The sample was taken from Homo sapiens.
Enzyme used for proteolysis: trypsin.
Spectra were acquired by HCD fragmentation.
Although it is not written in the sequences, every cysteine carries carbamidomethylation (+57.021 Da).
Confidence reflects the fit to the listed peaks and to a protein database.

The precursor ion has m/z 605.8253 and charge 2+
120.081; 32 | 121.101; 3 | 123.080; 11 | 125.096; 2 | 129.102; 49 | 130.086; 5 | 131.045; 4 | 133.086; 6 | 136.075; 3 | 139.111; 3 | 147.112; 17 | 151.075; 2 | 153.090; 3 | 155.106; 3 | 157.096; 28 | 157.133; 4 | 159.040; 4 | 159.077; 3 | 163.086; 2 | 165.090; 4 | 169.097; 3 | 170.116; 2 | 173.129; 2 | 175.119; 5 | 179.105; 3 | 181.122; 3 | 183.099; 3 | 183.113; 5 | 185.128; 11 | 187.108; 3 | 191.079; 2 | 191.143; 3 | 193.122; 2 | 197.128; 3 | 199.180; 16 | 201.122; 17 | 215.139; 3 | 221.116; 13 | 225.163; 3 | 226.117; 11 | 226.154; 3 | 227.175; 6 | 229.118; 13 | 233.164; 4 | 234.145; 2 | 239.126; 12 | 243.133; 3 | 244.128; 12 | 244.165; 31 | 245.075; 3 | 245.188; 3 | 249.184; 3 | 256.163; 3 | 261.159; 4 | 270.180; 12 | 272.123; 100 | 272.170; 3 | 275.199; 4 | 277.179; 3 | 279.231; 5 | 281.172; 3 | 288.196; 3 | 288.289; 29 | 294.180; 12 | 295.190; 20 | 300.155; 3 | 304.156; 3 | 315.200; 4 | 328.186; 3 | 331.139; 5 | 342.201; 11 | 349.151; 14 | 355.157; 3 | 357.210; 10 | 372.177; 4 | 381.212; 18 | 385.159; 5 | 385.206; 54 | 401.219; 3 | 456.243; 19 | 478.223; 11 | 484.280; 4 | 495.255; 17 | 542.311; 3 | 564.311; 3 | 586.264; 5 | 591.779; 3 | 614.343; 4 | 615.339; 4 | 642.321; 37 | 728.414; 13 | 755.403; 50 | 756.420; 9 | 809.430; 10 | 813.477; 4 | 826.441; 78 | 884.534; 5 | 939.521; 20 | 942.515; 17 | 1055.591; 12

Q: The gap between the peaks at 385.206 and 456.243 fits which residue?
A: Delta = 71.037; match: alanine (A) (residue mass 71.037).

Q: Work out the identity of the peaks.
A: 147.11 y(1) +K | 294.18 y(2) +F | 381.21 y(3) +S | 495.26 y(4) +N | 642.32 y(5) +F | 755.40 y(6) +L | 826.44 y(7) +A | 939.52 y(8) +L | 159.04 b(1) +(carb)-D | 272.12 b(2) +L | 385.21 b(3) +L | 456.24 b(4) +A | 129.10 y(1)-H2O | 130.09 y(1)-NH3 | 478.22 y(4)-NH3 | 131.05 a(1) | 244.13 a(2) | 357.21 a(3) | 157.13 internal-LA-CO | 185.13 internal-LA | 199.18 internal-LL-CO | 227.18 internal-LL | 233.16 internal-LF-CO | 261.16 internal-LF | 331.14 internal-FNS-H2O | 349.15 internal-FNS | 120.08 immonium F

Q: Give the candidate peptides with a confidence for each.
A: (carb)-DLLALFNSFK, 99%

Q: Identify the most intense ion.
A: For m/z 272.123, the assignment is b(2): the first 2 residues (DL), charge 1+.

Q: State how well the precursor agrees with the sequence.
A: Computed m/z 605.8270, giving -2.7 ppm error.

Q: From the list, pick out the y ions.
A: y1, y2, y3, y4, y5, y6, y7 and y8.